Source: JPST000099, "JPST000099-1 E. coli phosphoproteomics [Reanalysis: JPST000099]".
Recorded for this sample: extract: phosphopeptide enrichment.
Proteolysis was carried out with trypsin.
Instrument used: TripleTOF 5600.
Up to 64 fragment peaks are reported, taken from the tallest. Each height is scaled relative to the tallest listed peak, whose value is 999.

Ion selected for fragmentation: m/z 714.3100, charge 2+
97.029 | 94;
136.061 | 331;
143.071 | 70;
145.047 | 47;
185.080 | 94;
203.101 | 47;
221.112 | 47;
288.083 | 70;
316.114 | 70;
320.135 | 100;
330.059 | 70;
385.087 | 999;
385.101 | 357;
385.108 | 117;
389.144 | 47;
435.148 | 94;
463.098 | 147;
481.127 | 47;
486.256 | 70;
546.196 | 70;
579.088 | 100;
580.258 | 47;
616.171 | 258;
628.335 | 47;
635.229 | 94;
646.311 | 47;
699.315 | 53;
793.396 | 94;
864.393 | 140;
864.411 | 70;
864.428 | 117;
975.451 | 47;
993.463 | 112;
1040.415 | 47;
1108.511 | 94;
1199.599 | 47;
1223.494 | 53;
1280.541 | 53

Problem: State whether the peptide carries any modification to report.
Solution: No, none to report.

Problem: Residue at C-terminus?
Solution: It is arginine (R).

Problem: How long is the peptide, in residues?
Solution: Its length is 12 residues.

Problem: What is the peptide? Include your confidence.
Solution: FGDDEAFEENVR [0.99]

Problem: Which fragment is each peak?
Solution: y5 = 646.31, y6 = 793.40, y7 = 864.43, y8 = 993.46, y9 = 1108.51, y10 = 1223.49, y11 = 1280.54, b4 = 435.15, b6 = 635.23, y8-H2O = 975.45

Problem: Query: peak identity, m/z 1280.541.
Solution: m/z 1280.541: y11, the last 11 residues (GDDEAFEENVR), charge 1+.